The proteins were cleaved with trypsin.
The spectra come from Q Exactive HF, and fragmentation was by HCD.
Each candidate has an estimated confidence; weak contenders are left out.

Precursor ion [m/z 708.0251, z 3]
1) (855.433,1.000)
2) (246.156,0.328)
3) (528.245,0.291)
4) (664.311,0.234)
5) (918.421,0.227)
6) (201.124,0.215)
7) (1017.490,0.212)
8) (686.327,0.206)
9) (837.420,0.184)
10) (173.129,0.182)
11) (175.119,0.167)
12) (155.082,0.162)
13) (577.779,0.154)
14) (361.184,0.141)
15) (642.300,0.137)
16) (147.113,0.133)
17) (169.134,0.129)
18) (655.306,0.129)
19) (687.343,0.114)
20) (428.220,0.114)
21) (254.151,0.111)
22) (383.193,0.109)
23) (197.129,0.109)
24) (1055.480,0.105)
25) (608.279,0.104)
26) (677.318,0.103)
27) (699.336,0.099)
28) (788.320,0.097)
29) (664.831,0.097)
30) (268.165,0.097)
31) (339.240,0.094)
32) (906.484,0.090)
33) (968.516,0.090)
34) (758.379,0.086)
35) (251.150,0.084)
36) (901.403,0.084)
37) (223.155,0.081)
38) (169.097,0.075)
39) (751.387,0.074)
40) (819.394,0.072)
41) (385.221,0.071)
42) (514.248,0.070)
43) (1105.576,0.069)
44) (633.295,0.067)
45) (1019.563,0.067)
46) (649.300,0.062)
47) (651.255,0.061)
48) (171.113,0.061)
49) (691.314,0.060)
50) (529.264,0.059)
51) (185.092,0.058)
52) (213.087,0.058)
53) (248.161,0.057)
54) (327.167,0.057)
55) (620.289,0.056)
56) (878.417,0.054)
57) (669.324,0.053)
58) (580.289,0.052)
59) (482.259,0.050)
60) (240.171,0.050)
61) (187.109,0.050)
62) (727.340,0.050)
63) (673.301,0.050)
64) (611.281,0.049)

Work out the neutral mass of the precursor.
In daltons, 2121.053, from (m/z − 1.00728) × 3.

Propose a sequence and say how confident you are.
VPGIN[Deamidated]GDTYVHIPAGTGSHTK - probable, 95%

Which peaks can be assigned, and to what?
147.113 → y1
248.161 → y2
385.221 → y3
687.343 → y7
758.379 → y8
855.433 → y9
428.220 → y9^2+
968.516 → y10
1105.576 → y11
878.417 → y17^2+
197.129 → b2
254.151 → b3
482.259 → b5
918.421 → b9
1017.490 → b10
577.779 → b11^2+
837.420 → y9-18
901.403 → b9-17
169.134 → a2
155.082 → internal-PG
169.097 → internal-PA
171.113 → internal-GI
223.155 → internal-HI-28
251.150 → internal-HI
268.165 → internal-PGI
327.167 → internal-PAGT
383.193 → internal-PGIN[Deamidated]